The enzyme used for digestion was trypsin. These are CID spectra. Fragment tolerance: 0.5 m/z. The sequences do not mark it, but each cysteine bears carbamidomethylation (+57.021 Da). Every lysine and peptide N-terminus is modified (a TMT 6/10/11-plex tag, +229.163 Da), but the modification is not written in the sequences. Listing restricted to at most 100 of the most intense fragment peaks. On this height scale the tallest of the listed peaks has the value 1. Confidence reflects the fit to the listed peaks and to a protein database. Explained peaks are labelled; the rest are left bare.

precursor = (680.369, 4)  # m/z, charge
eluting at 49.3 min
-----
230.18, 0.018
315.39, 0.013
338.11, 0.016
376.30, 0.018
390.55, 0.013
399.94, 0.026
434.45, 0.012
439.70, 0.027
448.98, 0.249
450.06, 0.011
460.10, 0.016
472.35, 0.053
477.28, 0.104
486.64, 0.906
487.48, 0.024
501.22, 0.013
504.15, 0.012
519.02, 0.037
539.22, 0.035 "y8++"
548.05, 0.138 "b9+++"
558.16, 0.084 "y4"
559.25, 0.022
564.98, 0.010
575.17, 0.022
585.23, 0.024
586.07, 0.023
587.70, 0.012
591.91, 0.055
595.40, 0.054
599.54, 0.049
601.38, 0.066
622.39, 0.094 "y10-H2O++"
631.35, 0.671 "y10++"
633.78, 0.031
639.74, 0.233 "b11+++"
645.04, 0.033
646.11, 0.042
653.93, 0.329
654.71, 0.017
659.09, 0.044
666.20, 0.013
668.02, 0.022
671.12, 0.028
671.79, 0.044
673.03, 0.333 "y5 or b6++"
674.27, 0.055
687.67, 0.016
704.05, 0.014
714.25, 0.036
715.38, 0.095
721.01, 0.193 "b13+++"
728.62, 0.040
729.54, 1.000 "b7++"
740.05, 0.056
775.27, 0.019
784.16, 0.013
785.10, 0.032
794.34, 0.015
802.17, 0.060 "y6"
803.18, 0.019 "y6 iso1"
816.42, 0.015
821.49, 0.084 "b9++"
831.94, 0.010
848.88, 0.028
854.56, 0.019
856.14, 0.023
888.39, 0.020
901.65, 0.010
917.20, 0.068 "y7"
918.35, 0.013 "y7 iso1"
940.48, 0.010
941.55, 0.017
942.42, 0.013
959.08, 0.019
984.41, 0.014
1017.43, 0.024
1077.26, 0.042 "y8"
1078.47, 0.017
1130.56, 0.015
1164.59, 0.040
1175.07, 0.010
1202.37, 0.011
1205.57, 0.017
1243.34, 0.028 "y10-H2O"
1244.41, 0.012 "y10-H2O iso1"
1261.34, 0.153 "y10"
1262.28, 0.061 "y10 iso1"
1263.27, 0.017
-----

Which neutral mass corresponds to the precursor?
It is 2717.447 Da, since (m/z − 1.00728) × 4 gives that value.

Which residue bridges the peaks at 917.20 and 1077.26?
For a gap of 160.06, the match is cysteine (C) with carbamidomethylation, with residue mass 160.03.

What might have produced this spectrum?
KKPGVFIPSCDEDGYYR (99%)

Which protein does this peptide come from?
Testican-2 (Spock2, Q9ER58), residues 327 to 343.

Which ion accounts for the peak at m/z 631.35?
What appears at m/z 631.35 is y10++, namely the last 10 residues (PSCDEDGYYR), charge 2+.